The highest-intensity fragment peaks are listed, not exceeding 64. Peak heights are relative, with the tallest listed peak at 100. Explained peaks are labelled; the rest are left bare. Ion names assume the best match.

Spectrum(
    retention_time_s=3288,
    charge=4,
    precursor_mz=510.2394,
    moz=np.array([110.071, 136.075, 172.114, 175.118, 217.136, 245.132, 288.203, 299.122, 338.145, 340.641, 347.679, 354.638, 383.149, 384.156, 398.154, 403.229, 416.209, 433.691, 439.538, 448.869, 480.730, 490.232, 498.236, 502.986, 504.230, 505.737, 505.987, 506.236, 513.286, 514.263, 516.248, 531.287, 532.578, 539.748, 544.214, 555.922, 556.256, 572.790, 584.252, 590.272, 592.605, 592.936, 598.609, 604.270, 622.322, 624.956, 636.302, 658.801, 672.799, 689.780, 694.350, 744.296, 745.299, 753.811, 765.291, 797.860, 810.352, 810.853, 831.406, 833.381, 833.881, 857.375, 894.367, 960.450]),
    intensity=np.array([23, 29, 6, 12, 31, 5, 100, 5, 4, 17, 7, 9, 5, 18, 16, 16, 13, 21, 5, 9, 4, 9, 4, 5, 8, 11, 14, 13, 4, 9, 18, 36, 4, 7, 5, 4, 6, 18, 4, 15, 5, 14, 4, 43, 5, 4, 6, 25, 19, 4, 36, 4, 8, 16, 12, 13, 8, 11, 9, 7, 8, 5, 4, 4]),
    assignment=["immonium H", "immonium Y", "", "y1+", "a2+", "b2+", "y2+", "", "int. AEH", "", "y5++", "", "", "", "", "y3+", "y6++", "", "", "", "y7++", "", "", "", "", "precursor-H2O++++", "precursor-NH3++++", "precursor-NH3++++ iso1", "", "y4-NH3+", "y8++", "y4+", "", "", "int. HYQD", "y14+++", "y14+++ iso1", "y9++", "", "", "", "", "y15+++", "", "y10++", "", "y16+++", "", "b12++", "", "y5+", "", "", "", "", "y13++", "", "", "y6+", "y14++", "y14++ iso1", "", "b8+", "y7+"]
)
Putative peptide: MLQAPESVLAEHYQDLR, carrying a calcium ion in place of two protons (+37.947 Da) at an undetermined site
Confidence: good
Protein's organism: Homo sapiens

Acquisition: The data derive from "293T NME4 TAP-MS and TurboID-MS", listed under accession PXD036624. The sample under study is from Homo sapiens. Protein digestion was performed with trypsin. Setup: Q Exactive HF, HCD.